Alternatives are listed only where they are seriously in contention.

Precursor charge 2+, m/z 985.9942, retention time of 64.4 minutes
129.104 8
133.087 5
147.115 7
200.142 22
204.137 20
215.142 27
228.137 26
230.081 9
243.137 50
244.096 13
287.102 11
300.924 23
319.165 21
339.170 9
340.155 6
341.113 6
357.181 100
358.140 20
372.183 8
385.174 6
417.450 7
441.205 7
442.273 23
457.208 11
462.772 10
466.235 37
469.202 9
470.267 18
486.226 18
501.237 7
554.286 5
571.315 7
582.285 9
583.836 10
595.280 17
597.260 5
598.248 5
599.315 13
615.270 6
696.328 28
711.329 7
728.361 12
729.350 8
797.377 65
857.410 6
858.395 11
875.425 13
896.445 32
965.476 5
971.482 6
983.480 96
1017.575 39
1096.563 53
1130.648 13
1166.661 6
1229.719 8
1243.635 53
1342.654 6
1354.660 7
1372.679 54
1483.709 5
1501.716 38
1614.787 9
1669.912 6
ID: LENLEEFLSVTTEFDGK (0.99)
Modifications: none | Monoisotopic mass: 1969.9521 Da | Mass error: +11.1 ppm | Explained intensity: 79% | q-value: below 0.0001
Peak annotations: y1-H2O 129.104, y1 147.115, internal NL-CO 200.142, y2 204.137, a2 215.142, internal NL 228.137, b2 243.137, internal EN 244.096, y3 319.165, b3-H2O 339.170, b3-NH3 340.155, b3 357.181, internal LEE 372.183, a4 442.273, y4 466.235, b4 470.267, internal ENLE 486.226, a5 571.315, b5-NH3 582.285, y5 595.280, b5 599.315, y6 696.328, b6-NH3 711.329, b6 728.361, y7 797.377, b7-H2O 857.410, b7-NH3 858.395, b7 875.425, y8 896.445, y9-H2O 965.476, b8-NH3 971.482, y9 983.480, y10 1096.563, y11 1243.635, y12-H2O 1354.660, y12 1372.679, y13-H2O 1483.709, y13 1501.716

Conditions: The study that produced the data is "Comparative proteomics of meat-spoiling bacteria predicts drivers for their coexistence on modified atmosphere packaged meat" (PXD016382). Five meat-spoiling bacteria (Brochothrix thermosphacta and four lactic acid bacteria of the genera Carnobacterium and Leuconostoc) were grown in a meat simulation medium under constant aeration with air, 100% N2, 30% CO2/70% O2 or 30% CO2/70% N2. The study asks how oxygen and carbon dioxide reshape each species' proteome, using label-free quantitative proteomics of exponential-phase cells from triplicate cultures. The digestion used trypsin. The mass spectrometer used was Q Exactive HF-X, with HCD as the fragmentation method.